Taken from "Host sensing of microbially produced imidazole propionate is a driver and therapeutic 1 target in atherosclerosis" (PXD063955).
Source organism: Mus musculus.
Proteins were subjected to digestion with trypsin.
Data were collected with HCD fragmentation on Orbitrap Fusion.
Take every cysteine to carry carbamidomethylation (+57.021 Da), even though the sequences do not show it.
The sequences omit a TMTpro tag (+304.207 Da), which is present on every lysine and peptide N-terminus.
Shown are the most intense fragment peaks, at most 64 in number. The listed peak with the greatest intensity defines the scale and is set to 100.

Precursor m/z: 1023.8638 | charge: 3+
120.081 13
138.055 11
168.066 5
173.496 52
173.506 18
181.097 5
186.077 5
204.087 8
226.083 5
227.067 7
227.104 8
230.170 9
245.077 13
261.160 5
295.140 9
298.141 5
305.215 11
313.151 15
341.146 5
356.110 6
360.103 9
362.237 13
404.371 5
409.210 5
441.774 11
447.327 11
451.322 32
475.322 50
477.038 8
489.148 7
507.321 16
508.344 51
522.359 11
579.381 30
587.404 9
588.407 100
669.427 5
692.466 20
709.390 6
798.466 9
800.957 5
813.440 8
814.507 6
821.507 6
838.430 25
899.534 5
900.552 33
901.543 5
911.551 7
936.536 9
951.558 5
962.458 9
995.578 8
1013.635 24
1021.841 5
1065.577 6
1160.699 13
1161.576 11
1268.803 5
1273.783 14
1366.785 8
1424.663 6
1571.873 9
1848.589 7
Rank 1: GIIPTNLFLQDEDEDEDELAGK [very strong, 99%]
Calculated mass: 3068.5687 Da
Backbone bonds with an ion: 14 of 21
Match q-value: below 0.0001
Neutral mass: 3068.570 Da
Stretches of unproven order: P4-N6, Q10-D15
Marked peaks: y1 (451.322) | y2 (508.344) | y3 (579.381) | y4 (692.466) | y5 (821.507) | y6 (936.536) | y7 (1065.577) | b1 (362.237) | b2 (475.322) | b3 (588.407) | b6 (900.552) | b7 (1013.635) | b8 (1160.699) | b9 (1273.783) | a2 (447.327) | DE-H2O internal (227.067) | DE internal (245.077) | LF internal (261.160) | PTN-H2O internal (295.140) | PTN internal (313.151) | DED internal (360.103) | DEDE internal (489.148) | imm F (120.081) | cleaved tag (305.215)